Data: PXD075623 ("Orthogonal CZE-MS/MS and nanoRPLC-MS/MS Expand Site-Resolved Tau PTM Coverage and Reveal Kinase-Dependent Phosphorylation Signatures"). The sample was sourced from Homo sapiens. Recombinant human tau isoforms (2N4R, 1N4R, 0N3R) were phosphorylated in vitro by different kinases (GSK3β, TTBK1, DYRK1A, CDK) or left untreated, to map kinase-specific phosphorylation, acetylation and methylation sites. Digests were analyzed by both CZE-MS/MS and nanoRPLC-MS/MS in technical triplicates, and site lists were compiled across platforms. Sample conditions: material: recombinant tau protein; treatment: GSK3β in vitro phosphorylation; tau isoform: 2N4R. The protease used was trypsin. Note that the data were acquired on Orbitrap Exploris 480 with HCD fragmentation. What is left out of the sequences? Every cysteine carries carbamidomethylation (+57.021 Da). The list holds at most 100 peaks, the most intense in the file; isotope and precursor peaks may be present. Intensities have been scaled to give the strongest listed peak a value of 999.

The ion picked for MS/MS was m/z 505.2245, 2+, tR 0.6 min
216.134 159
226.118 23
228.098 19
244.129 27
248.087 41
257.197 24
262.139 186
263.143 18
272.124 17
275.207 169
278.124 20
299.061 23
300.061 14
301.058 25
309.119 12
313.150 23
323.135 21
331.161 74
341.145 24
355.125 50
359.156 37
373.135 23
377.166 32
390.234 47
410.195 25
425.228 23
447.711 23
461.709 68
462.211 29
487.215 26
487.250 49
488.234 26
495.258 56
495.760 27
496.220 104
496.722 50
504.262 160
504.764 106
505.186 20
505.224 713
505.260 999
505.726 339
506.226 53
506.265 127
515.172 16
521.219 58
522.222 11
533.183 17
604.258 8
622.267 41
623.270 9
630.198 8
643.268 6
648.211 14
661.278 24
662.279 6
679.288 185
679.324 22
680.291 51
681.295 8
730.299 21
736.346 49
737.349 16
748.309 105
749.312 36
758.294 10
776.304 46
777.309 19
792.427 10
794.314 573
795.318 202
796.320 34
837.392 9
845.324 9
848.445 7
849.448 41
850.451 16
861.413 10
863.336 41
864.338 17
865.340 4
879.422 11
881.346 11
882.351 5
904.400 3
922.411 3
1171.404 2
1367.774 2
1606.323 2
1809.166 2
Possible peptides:
  SKDGTGSDDK - 0.99
Modified residues: none; Molecular formula: C38H64N12O20; Matched intensity: 58%; Bond coverage: 8 of 9; Source protein: Microtubule-associated protein tau (MAPT, P10636); Location: 382-391; Observed mass: 1008.434 Da; Residues the ladder does not order: G6-S7
Interpreted peaks:
- 216.134: b2
- 244.129: y2-H2O
- 262.139: y2
- 263.143: y2+i
- 313.150: b3-H2O
- 331.161: b3
- 359.156: y3-H2O
- 377.166: y3
- 461.709: y9^2
- 462.211: y9^2+i
- 496.220: p-H2O^2
- 496.722: p-H2O^2+i
- 505.224: p^2
- 505.726: p^2+i
- 506.226: p^2+2i
- 521.219: y5
- 522.222: y5+i
- 604.258: y6-H2O
- 622.267: y6
- 623.270: y6+i
- 661.278: y7-H2O
- 662.279: y7-H2O+i
- 679.288: y7
- 680.291: y7+i
- 681.295: y7+2i
- 730.299: b8-H2O
- 748.309: b8
- 749.312: b8+i
- 776.304: y8-H2O
- 777.309: y8-H2O+i
- 794.314: y8
- 795.318: y8+i
- 796.320: y8+2i
- 845.324: b9-H2O
- 863.336: b9
- 864.338: b9+i
- 865.340: b9+2i
- 904.400: y9-H2O
- 922.411: y9